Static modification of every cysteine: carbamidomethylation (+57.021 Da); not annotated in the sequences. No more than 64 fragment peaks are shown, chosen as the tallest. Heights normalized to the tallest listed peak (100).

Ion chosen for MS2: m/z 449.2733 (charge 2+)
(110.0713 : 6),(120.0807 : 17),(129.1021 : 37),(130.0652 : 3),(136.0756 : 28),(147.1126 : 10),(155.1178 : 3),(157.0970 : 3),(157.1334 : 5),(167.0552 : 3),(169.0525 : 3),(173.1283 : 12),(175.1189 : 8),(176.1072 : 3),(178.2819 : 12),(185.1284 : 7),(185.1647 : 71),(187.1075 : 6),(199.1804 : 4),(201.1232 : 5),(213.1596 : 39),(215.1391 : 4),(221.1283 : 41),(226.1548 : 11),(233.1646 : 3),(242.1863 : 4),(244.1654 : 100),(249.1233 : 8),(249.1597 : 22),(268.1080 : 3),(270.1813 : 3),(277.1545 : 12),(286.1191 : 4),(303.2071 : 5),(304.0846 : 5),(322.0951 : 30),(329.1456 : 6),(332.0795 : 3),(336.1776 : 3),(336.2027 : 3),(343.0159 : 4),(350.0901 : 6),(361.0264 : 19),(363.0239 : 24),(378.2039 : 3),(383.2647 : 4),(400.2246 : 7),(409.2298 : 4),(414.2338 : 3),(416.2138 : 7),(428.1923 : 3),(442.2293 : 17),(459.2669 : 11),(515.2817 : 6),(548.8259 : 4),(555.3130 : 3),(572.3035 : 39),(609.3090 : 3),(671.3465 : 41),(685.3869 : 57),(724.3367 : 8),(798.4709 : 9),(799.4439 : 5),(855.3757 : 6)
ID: VLLGVGDPK
How sure: 99%
Alternatives: n/a
Mods: none; Molecular formula: C41H72N10O12; Mass error: -1.2 ppm; Matched intensity: 47%; Backbone bonds with an ion: 7 of 8; Protein match: Nucleolar protein 56 (NOP56, O00567); Location: 91-99; Precursor neutral mass: 896.532 Da; Stretches of unproven order: G6-D7
Ions assigned:
- y1, 147.1126
- y2, 244.1654
- y4, 416.2138
- y5, 515.2817
- y6, 572.3035
- y7, 685.3869
- y8, 798.4709
- b2, 213.1596
- b4, 383.2647
- y1-H2O, 129.1021
- y2-H2O, 226.1548
- a2, 185.1647
- int. GV, 157.0970
- int. LGV, 270.1813
- int. GVGD, 329.1456

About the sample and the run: The analysed material came from Homo sapiens. Conditions of this sample: strain: U2OS; material: cells; genotype: overexpression of TMEM55B-GFP; extract: GFP immunoprecipitation, gel bands. Enzyme: trypsin. The peptide ions were fragmented by HCD; the mass spectrometer was Orbitrap Fusion Lumos.